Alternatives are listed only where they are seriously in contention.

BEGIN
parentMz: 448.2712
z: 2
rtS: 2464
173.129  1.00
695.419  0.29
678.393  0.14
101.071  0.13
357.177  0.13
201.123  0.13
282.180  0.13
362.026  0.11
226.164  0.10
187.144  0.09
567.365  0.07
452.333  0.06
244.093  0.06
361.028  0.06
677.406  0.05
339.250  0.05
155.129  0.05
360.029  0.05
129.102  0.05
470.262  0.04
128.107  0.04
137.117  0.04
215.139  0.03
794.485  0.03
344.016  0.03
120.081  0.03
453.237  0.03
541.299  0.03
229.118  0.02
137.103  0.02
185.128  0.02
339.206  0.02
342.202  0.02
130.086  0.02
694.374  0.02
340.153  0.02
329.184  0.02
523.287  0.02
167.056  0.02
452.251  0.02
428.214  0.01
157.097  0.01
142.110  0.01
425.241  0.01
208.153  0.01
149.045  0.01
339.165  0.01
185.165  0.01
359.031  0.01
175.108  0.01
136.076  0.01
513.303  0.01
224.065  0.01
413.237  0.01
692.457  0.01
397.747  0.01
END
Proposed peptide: TVQDLLAK[Label:13C(6)15N(2)] (0.99)
Modifications: a heavy SILAC label on K8
Molecular formula: C33[13C]6H70N8[15N]2O13
Theoretical neutral mass: 894.5266 Da
Mass error: +1.4 ppm
Explained intensity: 73%
Cleavages seen: 7 of 7
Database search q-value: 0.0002
Protein: Tuftelin (TUFT1, Q9NNX1)
Protein's organism: Homo sapiens
Residues the ladder does not order: none
Explained peaks: imm(Q) (101.07), y1-H2O (137.12), y1 (155.13), a2 (173.13), LA internal (185.13), b2 (201.12), y2-H2O (208.15), y2 (226.16), DL internal (229.12), QD internal (244.09), b3 (329.18), y6-H2O^2 (339.21), y3 (339.25), DLL internal (342.20), QDL internal (357.18), y7^2 (397.75), DLLA internal (413.24), y4 (452.33), QDLL internal (470.26), y5 (567.37), y6-H2O (677.41), y6-NH3 (678.39), y6 (695.42), y7 (794.49)

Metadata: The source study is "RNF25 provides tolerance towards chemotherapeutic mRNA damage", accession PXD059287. This one is from Homo sapiens. Sample conditions: strain: HAP1; material: cells; dose: 5 µM; time: 4 hours; extract: diGly (ubiquitin remnant) peptide enrichment. Protease: trypsin. Precursors were fragmented using HCD; instrument: Q Exactive Plus.